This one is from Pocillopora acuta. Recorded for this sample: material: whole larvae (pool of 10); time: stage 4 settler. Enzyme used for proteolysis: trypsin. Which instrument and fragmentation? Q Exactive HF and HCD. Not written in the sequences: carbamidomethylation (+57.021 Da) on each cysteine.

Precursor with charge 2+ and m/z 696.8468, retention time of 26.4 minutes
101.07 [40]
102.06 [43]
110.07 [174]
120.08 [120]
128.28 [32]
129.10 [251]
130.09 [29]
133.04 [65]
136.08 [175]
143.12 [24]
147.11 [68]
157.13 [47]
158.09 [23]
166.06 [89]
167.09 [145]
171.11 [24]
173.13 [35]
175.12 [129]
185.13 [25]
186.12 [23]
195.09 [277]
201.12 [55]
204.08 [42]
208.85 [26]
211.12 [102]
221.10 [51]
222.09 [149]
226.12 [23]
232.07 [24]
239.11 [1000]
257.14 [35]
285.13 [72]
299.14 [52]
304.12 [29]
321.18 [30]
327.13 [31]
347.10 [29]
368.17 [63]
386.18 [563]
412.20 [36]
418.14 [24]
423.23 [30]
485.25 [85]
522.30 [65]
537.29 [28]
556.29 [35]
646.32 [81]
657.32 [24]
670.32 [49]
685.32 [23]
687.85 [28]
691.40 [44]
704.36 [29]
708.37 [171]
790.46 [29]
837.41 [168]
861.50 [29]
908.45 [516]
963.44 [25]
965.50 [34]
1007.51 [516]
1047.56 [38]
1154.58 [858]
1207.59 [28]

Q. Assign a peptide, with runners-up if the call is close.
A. THFVAEGEVTFR (0.99)

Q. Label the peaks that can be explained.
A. y1 +R (175.12) | y3 +TF (423.23) | y4 +V (522.30) | y6 +GE (708.37) | y7 +E (837.41) | y8 +A (908.45) | y9 +V (1007.51) | y10 +F (1154.58) | y11^2 +H (646.32) | b2 +TH (239.11) | b3 +F (386.18) | b4 +V (485.25) | b5 +A (556.29) | y1-NH3 (158.09) | b2-H2O (221.10) | b3-H2O (368.17) | a2 (211.12) | parent-H2O^2 (687.85) | VA-CO internal (143.12) | VA internal (171.11) | VT-CO internal (173.13) | VT internal (201.12) | HF-CO internal (257.14) | HF internal (285.13) | Imm-E (102.06) | Imm-H (110.07) | Imm-F (120.08)

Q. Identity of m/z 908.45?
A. m/z 908.45 is identified as y8, representing the last 8 residues (AEGEVTFR), charge 1+.

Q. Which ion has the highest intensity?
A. m/z 239.11 is labelled b2, which refers to the first 2 residues (TH), charge 1+.

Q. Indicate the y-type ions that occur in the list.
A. y1, y3, y4, y6, y7, y8, y9, y10 and y11.

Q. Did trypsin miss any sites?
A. The peptide contains none.